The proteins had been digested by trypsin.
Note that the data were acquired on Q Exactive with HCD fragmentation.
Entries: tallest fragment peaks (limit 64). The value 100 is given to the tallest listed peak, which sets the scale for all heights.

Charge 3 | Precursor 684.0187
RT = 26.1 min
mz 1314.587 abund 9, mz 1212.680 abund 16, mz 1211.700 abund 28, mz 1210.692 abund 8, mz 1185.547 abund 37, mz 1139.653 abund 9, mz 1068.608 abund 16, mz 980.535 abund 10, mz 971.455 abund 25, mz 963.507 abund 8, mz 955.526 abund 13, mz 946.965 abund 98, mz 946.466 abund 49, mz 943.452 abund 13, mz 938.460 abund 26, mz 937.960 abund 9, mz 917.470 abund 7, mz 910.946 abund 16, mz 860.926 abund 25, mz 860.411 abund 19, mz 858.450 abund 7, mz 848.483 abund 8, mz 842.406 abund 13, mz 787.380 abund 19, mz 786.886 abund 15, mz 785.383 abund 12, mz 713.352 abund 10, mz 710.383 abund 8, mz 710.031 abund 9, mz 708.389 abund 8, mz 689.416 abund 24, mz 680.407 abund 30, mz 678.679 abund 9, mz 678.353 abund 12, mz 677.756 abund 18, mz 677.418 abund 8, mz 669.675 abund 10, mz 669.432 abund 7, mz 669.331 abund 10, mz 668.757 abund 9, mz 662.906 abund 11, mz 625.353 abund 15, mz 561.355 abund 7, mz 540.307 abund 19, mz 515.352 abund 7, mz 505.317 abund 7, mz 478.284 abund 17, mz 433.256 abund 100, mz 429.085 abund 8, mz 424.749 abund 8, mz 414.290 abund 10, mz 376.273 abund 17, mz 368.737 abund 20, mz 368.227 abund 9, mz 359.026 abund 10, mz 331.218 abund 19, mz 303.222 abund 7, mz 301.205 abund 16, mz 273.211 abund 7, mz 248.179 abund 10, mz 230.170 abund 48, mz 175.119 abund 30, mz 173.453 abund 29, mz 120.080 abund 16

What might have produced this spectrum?
1. (tmt)-TFFC(cam)GEVDEGFK(tmt)R (almost certain)

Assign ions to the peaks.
{"120.080": "immonium F", "175.119": "y1", "230.170": "whole tag", "303.222": "a1", "331.218": "b1", "368.737": "y4²⁺", "424.749": "y5-NH3²⁺", "433.256": "y5²⁺", "478.284": "b2", "515.352": "y2-NH3", "540.307": "y7²⁺", "625.353": "b3", "678.353": "p-NH3³⁺", "713.352": "y10²⁺", "785.383": "b4", "786.886": "y11²⁺", "842.406": "b5", "848.483": "y5-NH3", "860.411": "y12²⁺", "938.460": "b12²⁺", "943.452": "a6", "963.507": "y6-NH3", "971.455": "b6", "980.535": "y6", "1185.547": "b8", "1314.587": "b9"}

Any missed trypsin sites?
1; cleavage was missed after K12.

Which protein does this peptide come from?
Methionine aminopeptidase 1B, chloroplastic (MAP1B, Q9FV52), residues 231 to 243 (other genes whose proteins hold it: 5).

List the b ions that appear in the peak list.
b1, b2, b3, b4, b5, b6, b8, b9 and b12.

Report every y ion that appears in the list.
y1, y4, y5, y6, y7, y10, y11 and y12.